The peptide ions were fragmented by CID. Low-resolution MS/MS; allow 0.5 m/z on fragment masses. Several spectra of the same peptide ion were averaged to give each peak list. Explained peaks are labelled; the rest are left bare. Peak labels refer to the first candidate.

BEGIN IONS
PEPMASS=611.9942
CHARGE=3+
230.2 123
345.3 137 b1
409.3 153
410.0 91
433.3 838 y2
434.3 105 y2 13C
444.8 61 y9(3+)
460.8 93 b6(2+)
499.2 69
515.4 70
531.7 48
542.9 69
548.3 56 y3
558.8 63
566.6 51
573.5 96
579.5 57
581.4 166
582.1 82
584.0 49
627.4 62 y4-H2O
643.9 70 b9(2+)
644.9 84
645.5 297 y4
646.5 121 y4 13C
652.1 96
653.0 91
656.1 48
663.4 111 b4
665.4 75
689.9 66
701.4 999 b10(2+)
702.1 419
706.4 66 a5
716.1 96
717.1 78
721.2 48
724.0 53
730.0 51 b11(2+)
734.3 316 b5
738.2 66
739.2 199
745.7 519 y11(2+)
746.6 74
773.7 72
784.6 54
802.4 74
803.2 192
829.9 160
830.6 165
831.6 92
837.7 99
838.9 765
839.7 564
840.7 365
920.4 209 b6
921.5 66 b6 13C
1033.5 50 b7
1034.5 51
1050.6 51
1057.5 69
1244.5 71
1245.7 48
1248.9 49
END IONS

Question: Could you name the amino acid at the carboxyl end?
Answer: Residue: lysine (K).

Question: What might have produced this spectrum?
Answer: [TMT6plex]-DGTC[Carbamidomethyl]AWLRPDGK[TMT6plex], 0.99

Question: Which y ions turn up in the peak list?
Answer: y2, y3, y4, y9 and y11.